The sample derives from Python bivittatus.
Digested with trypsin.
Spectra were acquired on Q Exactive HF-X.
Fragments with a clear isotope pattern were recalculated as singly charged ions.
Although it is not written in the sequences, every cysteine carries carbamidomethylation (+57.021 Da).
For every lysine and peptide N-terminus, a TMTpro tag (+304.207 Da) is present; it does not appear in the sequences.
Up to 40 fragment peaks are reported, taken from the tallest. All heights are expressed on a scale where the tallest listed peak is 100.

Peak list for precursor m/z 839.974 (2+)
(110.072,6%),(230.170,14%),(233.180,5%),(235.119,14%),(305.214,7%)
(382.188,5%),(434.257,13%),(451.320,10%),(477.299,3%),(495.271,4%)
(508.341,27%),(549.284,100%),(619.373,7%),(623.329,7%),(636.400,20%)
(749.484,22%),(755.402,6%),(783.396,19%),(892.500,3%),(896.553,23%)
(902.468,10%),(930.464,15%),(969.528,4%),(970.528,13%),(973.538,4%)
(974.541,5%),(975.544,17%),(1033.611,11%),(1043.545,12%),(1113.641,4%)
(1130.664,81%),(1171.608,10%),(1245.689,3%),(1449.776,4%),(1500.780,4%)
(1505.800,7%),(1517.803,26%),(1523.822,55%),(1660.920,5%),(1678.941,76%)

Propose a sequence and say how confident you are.
EDPHFLQGK (0.99)

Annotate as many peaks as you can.
110.072 = H immonium, 235.119 = internal-PH, 305.214 = tag ion, 382.188 = internal-PHF, 434.257 = b1, 451.320 = y1, 495.271 = internal-PHFL, 508.341 = y2, 549.284 = b2, 619.373 = y3-NH3, 623.329 = internal-PHFLQ, 636.400 = y3, 749.484 = y4, 755.402 = a4, 783.396 = b4, 896.553 = y5, 902.468 = a5, 930.464 = b5, 1033.611 = y6, 1043.545 = b6, 1113.641 = y7-NH3, 1130.664 = y7, 1171.608 = b7, 1245.689 = y8, 1678.941 = parent

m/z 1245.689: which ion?
m/z 1245.689 is identified as y8, representing the last 8 residues (DPHFLQGK), charge 1+.